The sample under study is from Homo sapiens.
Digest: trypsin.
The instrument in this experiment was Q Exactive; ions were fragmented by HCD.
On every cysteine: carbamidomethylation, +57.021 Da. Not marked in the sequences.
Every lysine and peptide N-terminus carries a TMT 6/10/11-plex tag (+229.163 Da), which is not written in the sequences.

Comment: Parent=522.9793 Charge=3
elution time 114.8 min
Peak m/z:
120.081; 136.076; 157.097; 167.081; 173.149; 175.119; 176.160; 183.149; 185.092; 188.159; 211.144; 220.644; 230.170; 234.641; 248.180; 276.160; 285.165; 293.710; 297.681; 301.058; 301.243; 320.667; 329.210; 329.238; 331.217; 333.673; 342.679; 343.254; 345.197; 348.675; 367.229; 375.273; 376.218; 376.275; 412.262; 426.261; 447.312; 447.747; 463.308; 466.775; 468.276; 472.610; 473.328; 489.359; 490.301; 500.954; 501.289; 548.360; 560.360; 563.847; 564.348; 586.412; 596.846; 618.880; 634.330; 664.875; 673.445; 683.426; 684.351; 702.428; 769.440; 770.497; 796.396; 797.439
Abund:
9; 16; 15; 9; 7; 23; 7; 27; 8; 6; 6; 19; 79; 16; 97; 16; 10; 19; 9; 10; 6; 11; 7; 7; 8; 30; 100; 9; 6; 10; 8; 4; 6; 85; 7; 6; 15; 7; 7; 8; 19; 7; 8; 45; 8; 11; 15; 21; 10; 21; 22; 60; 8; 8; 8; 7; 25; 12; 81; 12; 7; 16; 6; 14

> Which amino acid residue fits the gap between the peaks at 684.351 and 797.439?
The interval measures 113.088 and matches leucine or isoleucine (L/I), residue mass 113.084.

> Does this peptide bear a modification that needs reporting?
No, nothing to report.

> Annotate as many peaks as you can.
y1 376.275; y2 489.359; y3 586.412; y3++ 293.710; y4 673.445; y5 770.497; b1 331.217; b2 468.276; b2++ 234.641; b3++ 285.165; b4 684.351; b4++ 342.679; b5 797.439; b6++ 447.747; b3-H2O++ 276.160; b4-H2O++ 333.673; a5 769.440; int. PS-CO 157.097; int. PS-H2O 167.081; int. LP-CO 183.149; int. PS 185.092; int. LP 211.144; intact tag 230.170

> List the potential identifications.
THTDLPSPLK
Reliability: 99%

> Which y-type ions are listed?
y1, y2, y3, y4 and y5.

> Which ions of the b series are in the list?
b1, b2, b3, b4, b5 and b6.

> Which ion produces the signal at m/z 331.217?
m/z: 331.217 | Ion: b1 | Description: the first residue (T), charge 1+

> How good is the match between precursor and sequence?
The m/z should be 522.9800 in theory, so the error is -1.4 ppm.